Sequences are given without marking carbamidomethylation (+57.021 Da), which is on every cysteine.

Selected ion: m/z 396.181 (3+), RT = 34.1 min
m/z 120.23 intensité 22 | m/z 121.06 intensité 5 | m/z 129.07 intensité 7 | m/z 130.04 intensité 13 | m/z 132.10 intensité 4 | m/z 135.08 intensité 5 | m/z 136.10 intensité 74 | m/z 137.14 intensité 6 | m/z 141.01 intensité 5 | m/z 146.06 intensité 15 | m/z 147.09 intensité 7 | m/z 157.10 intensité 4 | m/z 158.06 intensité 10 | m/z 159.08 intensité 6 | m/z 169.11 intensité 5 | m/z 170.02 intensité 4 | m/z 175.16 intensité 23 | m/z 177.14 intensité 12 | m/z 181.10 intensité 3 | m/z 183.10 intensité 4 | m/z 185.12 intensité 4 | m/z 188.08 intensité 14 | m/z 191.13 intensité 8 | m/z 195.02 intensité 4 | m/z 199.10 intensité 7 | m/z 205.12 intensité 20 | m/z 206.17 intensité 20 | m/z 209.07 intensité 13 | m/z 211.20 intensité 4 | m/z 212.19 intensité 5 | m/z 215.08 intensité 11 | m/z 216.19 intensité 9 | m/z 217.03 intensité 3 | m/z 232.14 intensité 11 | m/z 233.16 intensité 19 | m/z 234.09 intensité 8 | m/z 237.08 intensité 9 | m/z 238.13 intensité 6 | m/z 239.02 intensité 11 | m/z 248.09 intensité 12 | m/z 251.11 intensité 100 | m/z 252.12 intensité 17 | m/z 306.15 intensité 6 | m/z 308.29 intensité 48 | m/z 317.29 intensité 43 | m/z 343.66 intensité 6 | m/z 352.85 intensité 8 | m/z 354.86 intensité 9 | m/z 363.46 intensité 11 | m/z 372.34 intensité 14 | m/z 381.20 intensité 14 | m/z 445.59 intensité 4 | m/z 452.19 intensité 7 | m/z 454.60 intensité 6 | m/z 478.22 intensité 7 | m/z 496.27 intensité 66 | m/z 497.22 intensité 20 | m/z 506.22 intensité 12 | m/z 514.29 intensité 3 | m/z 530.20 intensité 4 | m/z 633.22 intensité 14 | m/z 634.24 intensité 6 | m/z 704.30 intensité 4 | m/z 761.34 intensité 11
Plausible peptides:
1. DYFGAHTYGR: 0.99
PTMs: none
Chemical formula: C54H71N15O16
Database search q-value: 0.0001
Species: Mycolicibacterium smegmatis
Order not shown by the fragments: D1-F3, T7-Y8
Fragment annotation: 251.11 a2, 136.10 Imm-Y, 496.27 y4, 308.29 y5-18^2, 317.29 y5^2, 175.16 y1, 120.23 Imm-F, 497.22 y4 13C, 381.20 y7^2, 372.34 y7-18^2, 633.22 y5, 761.34 y7, 215.08 y2-17, 232.14 y2, 158.06 y1-17, 352.85 y6^2, 634.24 y5 13C, 704.30 y6, 157.10 y1-18

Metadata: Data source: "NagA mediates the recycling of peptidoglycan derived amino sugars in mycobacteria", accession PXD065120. The sample is from Mycolicibacterium smegmatis. Conditions of this sample: material: whole cells; medium: Middlebrook 7H9; time: mid-exponential phase (OD600 0.8); genotype: nagA deletion mutant. Cleavage enzyme: trypsin. Spectra were acquired on Orbitrap Fusion. Low-resolution MS/MS; allow 0.5 m/z on fragment masses.